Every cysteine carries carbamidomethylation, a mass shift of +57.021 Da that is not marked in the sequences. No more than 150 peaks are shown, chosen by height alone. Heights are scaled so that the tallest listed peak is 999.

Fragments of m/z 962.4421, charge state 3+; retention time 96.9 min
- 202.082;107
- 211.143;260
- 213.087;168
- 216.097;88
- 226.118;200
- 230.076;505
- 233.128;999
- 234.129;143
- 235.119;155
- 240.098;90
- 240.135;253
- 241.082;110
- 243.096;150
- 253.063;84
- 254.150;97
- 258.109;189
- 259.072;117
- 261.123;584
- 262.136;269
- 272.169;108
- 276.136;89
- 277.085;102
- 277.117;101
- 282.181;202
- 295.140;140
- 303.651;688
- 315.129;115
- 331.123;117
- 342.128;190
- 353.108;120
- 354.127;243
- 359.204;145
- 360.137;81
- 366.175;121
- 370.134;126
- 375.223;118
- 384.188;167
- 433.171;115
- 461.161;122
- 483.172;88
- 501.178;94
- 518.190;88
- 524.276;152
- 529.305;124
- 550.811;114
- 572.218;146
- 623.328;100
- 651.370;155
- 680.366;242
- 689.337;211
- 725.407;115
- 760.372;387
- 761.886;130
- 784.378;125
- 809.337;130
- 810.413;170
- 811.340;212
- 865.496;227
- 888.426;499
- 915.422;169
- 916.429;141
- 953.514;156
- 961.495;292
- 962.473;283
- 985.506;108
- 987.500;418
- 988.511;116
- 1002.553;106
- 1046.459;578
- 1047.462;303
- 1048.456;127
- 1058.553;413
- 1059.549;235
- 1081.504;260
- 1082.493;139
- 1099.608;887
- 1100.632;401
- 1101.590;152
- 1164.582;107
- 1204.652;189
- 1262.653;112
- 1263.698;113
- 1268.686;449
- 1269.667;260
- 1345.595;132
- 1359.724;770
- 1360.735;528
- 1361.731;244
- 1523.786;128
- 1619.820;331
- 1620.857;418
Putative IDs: {"PLLCHYMMPDEETPLAVQACGLSPR": 0.90}
Molecular formula: C124H197N33O38S4; Theoretical neutral mass: 2884.3380 Da; Explained intensity: 28%; Backbone bonds with an ion: 13 of 24; Taxon: Homo sapiens; Precursor neutral mass: 2884.304 Da
Peak labels:
m/z 211.143: b(2)
m/z 272.169: y(2)
m/z 282.181: internal-PLA
m/z 342.128: internal-PDE
m/z 359.204: y(3)
m/z 360.137: internal-MMP
m/z 461.161: internal-CHY
m/z 529.305: y(5)
m/z 572.218: internal-PDEET
m/z 689.337: y(6)
m/z 760.372: y(7)
m/z 784.378: b(6)
m/z 809.337: b(13)++
m/z 888.426: y(8)
m/z 915.422: b(7)
m/z 916.429: b(7) isotope
m/z 987.500: y(9)
m/z 988.511: y(9) isotope
m/z 1046.459: b(8)
m/z 1047.462: b(8) isotope
m/z 1048.456: b(8) 2nd isotope
m/z 1058.553: y(10)
m/z 1059.549: y(10) isotope
m/z 1268.686: y(12)

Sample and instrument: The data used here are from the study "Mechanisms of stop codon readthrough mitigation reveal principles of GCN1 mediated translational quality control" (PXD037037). Species in the dataset: Caenorhabditis elegans and Homo sapiens. Proteolysis was carried out with trypsin. Precursors were fragmented using HCD; instrument: Q Exactive HF.